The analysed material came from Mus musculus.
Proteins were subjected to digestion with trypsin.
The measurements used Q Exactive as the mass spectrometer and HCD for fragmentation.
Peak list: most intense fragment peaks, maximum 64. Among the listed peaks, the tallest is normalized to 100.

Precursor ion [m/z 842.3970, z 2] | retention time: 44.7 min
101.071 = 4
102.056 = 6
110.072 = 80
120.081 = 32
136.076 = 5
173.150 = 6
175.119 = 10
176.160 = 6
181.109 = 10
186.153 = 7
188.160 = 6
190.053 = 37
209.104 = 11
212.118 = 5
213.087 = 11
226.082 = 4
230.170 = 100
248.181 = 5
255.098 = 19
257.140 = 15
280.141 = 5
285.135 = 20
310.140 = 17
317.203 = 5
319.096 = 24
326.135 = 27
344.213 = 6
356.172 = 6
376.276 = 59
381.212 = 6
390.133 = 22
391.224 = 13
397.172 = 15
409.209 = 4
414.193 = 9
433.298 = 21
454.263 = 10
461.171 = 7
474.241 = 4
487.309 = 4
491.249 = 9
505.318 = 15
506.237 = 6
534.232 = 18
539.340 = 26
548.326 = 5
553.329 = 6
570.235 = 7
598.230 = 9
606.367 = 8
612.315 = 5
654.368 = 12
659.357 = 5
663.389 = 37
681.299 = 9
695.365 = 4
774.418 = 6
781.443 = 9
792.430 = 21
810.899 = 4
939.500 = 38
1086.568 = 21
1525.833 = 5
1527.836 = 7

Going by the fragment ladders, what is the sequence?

The precursor ion (m/z 842.3970, charge 2+) has a neutral mass of 1682.779 Da.

y series, C-terminal residue first, counted from water plus a proton (19.018):
y1 376.276: +357.258 = K(+229.16)
y2 505.318: +129.042 = E
y3 606.367: +101.049 = T
y4 663.389: +57.022 = G
y5 792.430: +129.041 = E
y6 939.500: +147.070 = F
y7 1086.568: +147.068 = F
Mass difference, last y ion to MH+: 597.22 = a stretch of undetermined residues

Stepping through the b ions from the N-terminus, beginning from a proton (1.007):
b1 190.053: +189.046 = M(+15.99) with the terminal +42.01
b2 319.096: +129.043 = E
b3 390.133: +71.037 = A
b4 461.171: +71.038 = A
b5 598.230: +137.059 = H

Answer: the peptide is [+42.0106]-M[+15.9949]EAAHFFEGTEK[+229.1629], with calculated mass 1682.781 Da.

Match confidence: 0.99
Matched peaks:
imm. E 102.056
imm. H 110.072
imm. F 120.081
int. AH-CO 181.109
b1 190.053
int. AH 209.104
tag ion 230.170
b2-CH4SO 255.098
int. HF-CO 257.140
int. AAH 280.141
int. HF 285.135
b2 319.096
b3-CH4SO 326.135
int. AHF 356.172
y1 376.276
b3 390.133
b4-CH4SO 397.172
b4 461.171
y2-H2O 487.309
y2 505.318
b5-CH4SO 534.232
a5 570.235
b5 598.230
y3 606.367
y8(2+) 612.315
y4 663.389
b6-CH4SO 681.299
y5-H2O 774.418
y5 792.430
y6 939.500
y7 1086.568